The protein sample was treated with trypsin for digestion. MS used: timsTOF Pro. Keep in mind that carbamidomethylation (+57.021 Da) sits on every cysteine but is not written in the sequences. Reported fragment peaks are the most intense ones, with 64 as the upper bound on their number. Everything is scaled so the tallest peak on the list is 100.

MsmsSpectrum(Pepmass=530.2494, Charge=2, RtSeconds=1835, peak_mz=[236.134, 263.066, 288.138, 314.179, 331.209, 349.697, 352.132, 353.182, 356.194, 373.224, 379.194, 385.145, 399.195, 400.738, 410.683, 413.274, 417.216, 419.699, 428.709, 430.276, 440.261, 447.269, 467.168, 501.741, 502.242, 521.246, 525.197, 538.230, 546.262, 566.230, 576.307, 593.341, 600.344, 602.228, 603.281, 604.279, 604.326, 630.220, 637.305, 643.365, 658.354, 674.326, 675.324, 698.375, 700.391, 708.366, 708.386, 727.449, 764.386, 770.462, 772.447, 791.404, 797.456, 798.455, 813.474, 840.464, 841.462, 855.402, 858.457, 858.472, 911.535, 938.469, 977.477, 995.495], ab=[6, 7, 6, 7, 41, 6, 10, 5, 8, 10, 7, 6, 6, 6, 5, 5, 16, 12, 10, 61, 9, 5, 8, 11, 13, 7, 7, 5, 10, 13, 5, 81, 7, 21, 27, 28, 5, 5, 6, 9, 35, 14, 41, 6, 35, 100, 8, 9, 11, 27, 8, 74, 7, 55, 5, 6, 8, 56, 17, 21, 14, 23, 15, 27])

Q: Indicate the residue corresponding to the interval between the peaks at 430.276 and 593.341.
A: Taking the difference yields 163.065, in agreement with tyrosine (Y), residue mass 163.063.

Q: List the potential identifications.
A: GFM[+15.9949]DYVGVR
ID confidence: 0.98
Alternative assignments: none

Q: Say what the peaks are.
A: 314.179 = y3-NH3; 331.209 = y3; 352.132 = b3; 430.276 = y4; 501.741 = y8 2+; 502.242 = y8 2+ isotope; 521.246 = precursor-H2O 2+; 525.197 = int(M[+15.9949]DYV); 576.307 = y5-NH3; 593.341 = y5; 602.228 = a5; 630.220 = b5; 708.366 = y6; 791.404 = y7-CH4SO; 855.402 = y7; 938.469 = y8-CH4SO

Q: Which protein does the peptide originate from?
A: NAD-specific glutamate dehydrogenase GdhZ (gdhZ, A0A0H3C571), residues 288 to 296.

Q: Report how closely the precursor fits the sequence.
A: By calculation the m/z is 530.2500, which means an error of -1.2 ppm.